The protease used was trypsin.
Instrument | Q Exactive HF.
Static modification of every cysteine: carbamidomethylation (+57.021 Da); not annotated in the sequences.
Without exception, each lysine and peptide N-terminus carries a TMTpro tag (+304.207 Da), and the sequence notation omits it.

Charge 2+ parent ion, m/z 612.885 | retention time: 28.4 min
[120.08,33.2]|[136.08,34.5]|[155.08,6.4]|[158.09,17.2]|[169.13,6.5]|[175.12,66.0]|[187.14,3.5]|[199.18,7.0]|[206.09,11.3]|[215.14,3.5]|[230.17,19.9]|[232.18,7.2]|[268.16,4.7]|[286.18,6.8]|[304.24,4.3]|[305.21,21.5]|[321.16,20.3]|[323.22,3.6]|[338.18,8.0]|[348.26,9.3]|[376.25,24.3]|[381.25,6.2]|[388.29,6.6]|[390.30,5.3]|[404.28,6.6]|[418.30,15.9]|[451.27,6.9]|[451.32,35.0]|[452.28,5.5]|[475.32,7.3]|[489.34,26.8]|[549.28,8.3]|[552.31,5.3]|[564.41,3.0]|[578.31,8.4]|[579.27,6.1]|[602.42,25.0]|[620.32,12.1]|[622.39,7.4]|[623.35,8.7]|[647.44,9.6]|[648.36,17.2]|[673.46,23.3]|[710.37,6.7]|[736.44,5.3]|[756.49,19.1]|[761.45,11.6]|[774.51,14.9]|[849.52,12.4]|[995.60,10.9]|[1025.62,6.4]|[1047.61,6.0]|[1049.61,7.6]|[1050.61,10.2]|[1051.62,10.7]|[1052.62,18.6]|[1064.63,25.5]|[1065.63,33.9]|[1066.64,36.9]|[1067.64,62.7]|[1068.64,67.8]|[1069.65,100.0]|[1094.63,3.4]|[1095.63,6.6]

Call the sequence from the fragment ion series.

Since the precursor at m/z 612.885 has charge 2+, its neutral mass is 1223.755 Da.

y ions in order from the C-terminus, measured from water plus a proton (19.018):
y1 175.12: +156.10 = R
y2 338.18: +163.06 = Y
y3 451.27: +113.09 = L/I
y4 552.31: +101.04 = T
y5 623.35: +71.04 = A
y6 736.44: +113.09 = L/I
y7 849.52: +113.08 = L/I
What is left from the last y ion to MH+: 375.24 = A with the terminal +304.21

b series, read from the N-terminus, starting from a proton (1.007):
b1 376.25: +375.24 = A with the terminal +304.21
b2 489.34: +113.09 = L/I
b3 602.42: +113.08 = L/I
b4 673.46: +71.04 = A
b5 774.51: +101.05 = T
Subtracting water and the last b ion from MH+: 432.24 = a gap (residues unknown)

The peptide matched here is ALLATLYR; its mass is calculated as 1223.756 Da. Note that the steps do not separate L from I.

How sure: confident
Annotation:
175.12 → y1
338.18 → y2
451.27 → y3
552.31 → y4
623.35 → y5
736.44 → y6
849.52 → y7
376.25 → b1
489.34 → b2
602.42 → b3
673.46 → b4
774.51 → b5
158.09 → y1-NH3
321.16 → y2-NH3
756.49 → b5-H2O
348.26 → a1
268.16 → int(LAT-H2O)
286.18 → int(LAT)
136.08 → imm Y
305.21 → whole tag